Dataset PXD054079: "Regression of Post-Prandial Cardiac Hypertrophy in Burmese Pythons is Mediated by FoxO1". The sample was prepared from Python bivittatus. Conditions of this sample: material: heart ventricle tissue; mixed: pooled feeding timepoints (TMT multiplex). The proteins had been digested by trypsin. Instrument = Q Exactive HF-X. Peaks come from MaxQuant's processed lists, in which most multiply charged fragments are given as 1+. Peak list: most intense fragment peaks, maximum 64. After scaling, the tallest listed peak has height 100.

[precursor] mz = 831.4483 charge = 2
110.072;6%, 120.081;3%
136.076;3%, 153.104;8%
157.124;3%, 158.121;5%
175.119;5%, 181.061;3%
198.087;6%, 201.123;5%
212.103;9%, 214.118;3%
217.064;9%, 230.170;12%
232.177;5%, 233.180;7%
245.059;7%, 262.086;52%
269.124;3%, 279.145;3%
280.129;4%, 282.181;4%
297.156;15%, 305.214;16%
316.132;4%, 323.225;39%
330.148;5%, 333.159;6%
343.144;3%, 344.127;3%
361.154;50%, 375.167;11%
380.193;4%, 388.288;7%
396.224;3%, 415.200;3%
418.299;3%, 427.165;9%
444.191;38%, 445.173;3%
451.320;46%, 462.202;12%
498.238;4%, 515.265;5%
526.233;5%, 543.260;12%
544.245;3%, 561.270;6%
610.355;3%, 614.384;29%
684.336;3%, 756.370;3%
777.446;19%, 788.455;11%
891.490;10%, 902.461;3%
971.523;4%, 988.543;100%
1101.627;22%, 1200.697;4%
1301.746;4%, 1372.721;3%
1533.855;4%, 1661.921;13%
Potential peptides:
* M(ox)NVTVLPNYYK(tmtpro) 0.99
Modified residues: oxidation on M1 and a TMTpro tag on K11; Precursor mass error: +0.1 ppm; Share of listed intensity explained: 70%; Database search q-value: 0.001; Organism: Python bivittatus; Neutral mass: 1660.882 Da
Annotated peaks:
136.076 imm. Y
198.087 b(2)-CH4SO+
201.123 VT internal
212.103 PN internal
214.118 NV internal
245.059 b(2)-NH3+
262.086 b(2)+
297.156 b(3)-CH4SO+
305.214 cleaved tag
333.159 a(3)+
343.144 b(3)-H2O+
344.127 b(3)-NH3+
361.154 b(3)+
375.167 PNY internal
444.191 b(4)-H2O+
445.173 b(4)-NH3+
451.320 y(1)+
462.202 b(4)+
543.260 b(5)-H2O+
544.245 b(5)-NH3+
561.270 b(5)+
610.355 b(6)-CH4SO+
614.384 y(2)+
777.446 y(3)+
891.490 y(4)+
971.523 y(5)-NH3+
988.543 y(5)+
1101.627 y(6)+
1200.697 y(7)+
1301.746 y(8)+